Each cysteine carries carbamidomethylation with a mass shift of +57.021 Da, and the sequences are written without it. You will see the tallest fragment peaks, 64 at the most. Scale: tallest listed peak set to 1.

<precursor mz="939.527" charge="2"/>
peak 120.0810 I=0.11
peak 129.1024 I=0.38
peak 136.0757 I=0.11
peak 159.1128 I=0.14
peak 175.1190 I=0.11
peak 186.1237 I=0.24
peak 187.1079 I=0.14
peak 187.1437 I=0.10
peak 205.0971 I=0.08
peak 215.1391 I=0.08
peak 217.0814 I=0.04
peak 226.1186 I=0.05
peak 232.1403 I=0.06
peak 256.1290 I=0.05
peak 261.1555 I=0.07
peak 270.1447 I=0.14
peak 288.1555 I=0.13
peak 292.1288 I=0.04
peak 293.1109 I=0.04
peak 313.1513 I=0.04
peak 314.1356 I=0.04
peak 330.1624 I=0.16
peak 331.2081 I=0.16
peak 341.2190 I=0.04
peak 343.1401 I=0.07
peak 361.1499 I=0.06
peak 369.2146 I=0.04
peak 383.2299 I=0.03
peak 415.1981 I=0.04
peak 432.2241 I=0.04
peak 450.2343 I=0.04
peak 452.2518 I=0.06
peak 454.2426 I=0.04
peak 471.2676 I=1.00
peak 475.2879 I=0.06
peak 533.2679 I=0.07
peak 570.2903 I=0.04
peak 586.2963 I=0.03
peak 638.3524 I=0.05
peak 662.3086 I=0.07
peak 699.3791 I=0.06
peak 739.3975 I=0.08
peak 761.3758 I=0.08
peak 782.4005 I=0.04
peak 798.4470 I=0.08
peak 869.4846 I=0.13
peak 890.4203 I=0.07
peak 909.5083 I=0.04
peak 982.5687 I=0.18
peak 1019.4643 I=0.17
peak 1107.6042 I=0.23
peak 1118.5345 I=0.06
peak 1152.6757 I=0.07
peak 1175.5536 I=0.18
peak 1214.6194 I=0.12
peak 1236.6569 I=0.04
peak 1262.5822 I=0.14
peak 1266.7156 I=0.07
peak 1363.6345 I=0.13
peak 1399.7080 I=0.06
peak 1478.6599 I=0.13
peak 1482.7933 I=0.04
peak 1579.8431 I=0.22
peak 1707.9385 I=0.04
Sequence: IGKPSENGILAVIDPQAR, probability 99%
Mods: none
Theoretical neutral mass: 1877.0371 Da
Matched intensity: 31%
Cleavages seen: 12 of 17
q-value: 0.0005
Neutral mass: 1877.039 Da
Order taken from the database: I1-G2, S5-E6, G8-I9, P15-A17
Identified fragments:
y1 175.12
internal PSE 314.14
y4-NH3 454.24
y4 471.27
y5 586.30
y6 699.38
y7 798.45
y8 869.48
y9 982.57
y11 1152.68
y12 1266.72
y14 1482.79
y15 1579.84
y16 1707.94

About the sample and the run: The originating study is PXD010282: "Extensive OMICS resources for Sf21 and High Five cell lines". Species listed for the study: Spodoptera frugiperda and Trichoplusia ni. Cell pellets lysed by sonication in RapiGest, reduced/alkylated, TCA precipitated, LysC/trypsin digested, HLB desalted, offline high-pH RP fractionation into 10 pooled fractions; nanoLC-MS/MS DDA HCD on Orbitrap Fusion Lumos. Conditions of this sample: strain: Sf21; material: cells; extract: tryptic peptides, high pH reversed-phase prefractionated; method: MaxQuant Andromeda peak list, HCD FTMS. Proteins were proteolysed with trypsin. Processing: isotope clusters collapsed and converted to charge 1; other peaks left as measured.